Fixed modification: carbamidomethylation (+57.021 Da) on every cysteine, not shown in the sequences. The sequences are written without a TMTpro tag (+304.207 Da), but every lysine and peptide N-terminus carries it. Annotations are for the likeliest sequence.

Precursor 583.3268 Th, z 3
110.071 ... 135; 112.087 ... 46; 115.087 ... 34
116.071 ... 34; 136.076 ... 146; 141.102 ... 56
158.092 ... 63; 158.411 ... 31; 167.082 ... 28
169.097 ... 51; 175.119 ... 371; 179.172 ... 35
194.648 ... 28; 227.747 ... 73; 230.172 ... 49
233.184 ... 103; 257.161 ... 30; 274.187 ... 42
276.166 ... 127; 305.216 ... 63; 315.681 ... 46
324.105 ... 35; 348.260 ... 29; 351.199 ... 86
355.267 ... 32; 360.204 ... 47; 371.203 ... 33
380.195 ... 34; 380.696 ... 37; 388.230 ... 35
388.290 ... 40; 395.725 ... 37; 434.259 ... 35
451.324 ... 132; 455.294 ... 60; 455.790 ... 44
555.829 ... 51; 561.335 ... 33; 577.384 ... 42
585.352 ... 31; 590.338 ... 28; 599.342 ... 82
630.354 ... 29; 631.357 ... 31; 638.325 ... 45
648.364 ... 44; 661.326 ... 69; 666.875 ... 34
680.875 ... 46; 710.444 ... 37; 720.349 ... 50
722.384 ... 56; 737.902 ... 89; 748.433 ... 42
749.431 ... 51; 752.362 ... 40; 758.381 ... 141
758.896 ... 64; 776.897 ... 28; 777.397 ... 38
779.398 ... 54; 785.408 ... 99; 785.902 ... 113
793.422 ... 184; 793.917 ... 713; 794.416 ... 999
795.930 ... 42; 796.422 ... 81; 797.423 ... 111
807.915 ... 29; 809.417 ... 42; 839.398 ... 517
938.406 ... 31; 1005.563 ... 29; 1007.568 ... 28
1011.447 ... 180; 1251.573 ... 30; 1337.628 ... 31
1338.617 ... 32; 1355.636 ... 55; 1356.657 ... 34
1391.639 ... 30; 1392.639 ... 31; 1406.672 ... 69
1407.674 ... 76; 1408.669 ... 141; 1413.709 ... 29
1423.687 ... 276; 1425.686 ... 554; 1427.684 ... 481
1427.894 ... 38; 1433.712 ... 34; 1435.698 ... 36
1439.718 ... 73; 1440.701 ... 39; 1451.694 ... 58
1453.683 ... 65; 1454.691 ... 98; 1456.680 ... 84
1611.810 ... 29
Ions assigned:
175.119: y1
274.187: y2
388.230: y3
638.325: y5
752.362: y6
839.398: y7
1011.447: y9
455.294: b3^2
555.829: b5^2
599.342: b6^2
680.875: b7^2
737.902: b8^2
158.092: y1-17
257.161: y2-17
371.203: y3-17
590.338: b6-18^2
112.087: imm R-17
136.076: imm Y
305.216: tag ion
ID: KGDSNSYNVR
P(correct): 0.99
PTMs: only the fixed ones
Matched intensity: 21%
Bonds covered: 8 of 9
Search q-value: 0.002
Protein: Ephrin type-A receptor 2 (EPHA2, P29317)
Observed mass: 1746.959 Da

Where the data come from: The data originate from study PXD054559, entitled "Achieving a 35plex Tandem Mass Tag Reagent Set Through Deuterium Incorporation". In terms of species, the sample is from Homo sapiens. Sample details: material: cells. Digestion enzyme: trypsin. The fragmentation method was HCD.